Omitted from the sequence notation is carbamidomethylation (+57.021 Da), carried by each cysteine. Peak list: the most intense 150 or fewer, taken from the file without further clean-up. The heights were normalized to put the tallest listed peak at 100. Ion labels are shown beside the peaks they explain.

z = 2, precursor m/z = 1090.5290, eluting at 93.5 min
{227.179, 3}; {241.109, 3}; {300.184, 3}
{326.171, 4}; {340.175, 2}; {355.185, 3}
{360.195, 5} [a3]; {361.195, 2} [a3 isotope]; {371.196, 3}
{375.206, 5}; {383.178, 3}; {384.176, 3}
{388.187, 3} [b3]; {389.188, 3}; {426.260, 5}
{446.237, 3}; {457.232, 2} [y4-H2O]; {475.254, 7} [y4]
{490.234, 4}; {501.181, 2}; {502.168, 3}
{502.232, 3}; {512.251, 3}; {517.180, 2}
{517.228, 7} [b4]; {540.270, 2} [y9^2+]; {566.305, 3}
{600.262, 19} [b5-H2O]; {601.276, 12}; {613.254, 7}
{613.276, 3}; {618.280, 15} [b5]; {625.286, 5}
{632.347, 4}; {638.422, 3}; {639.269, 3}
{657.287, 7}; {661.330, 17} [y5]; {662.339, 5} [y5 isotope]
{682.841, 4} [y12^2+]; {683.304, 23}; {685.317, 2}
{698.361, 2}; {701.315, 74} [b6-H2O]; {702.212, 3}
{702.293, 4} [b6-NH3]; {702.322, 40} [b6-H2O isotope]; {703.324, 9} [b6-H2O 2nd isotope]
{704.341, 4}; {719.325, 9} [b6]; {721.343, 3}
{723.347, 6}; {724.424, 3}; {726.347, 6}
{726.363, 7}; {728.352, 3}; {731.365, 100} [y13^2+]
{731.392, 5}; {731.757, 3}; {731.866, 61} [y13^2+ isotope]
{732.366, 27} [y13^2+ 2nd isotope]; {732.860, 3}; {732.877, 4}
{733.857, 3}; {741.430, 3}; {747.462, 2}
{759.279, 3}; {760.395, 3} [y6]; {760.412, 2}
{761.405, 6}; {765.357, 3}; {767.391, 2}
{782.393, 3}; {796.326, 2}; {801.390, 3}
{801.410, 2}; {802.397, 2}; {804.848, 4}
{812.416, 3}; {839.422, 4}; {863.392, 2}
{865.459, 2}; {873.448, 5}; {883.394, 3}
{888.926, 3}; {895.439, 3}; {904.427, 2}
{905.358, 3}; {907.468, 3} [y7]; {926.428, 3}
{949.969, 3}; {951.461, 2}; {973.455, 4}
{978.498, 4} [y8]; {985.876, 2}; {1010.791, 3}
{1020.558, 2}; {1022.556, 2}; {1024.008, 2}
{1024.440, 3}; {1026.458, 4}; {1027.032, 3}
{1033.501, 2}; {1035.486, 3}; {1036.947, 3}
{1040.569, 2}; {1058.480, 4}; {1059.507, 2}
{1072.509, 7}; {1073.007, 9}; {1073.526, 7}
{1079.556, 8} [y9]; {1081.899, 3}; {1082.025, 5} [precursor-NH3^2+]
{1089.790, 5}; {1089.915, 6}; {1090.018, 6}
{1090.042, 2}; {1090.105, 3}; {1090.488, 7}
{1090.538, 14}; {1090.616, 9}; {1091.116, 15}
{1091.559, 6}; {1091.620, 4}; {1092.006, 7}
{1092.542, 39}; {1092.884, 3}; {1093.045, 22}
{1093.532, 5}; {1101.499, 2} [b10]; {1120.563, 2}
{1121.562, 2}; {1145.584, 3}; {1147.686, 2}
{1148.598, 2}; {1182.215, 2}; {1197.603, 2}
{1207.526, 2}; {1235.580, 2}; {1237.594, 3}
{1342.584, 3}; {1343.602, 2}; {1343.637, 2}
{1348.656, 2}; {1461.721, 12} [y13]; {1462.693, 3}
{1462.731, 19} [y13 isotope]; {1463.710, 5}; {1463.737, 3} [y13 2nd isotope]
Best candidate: (-17.03)-QYLETTPPGMTAFVWEQAK, secure, 99%
PTMs: cyclisation to pyroglutamate on the N-terminus
Formula: C101H146N22O30S
Mass error: +6.4 ppm
Bond coverage: 11 of 18
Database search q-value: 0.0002
Neutral mass: 2179.043 Da
Residues the ladder does not order: Q1-L3, P8-M10, E16-K19

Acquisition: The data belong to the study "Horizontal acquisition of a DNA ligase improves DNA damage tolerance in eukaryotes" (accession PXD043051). Organism of origin: Adineta vaga. The sample: material: whole animal soluble protein extract. The protein sample was treated with trypsin for digestion. The spectra were recorded on timsTOF Pro.